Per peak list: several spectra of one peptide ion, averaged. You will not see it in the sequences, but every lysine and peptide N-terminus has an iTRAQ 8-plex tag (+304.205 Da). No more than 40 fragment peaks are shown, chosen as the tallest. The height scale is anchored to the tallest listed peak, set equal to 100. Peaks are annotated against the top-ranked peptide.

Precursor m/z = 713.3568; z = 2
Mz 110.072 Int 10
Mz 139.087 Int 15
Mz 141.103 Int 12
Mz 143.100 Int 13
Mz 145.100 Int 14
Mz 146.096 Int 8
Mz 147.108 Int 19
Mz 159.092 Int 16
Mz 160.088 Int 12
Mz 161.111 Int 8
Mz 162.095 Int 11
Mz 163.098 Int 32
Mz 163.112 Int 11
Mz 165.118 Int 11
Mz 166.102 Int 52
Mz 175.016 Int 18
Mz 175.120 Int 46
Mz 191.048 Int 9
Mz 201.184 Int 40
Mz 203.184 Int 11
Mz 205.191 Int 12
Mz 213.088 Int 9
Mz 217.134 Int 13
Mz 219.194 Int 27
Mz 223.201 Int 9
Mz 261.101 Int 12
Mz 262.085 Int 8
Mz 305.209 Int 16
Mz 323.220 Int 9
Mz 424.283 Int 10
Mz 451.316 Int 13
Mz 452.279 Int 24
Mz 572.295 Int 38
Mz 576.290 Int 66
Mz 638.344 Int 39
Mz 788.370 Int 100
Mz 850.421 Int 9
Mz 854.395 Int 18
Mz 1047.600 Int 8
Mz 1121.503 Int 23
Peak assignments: 175.12: y1 +R, 576.29: y4 +WSQ, 788.37: y6 +PD, 452.28: b1 +F, 638.34: b3 +AD, 850.42: b5 +PD, 424.28: a1, 159.09: immonium W, 305.21: whole tag
Sequences that fit:
1. FADPDWSQR	high
Chemical formula: C57[13C]7H92N17[15N]O19 | Intensity explained: 39% | Bond coverage: 4 of 8 | Organism: Escherichia coli | Order not fixed by the main ion series: A2-D3, P4-D5, W6-Q8

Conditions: Derived from Escherichia coli. Fragmented by HCD.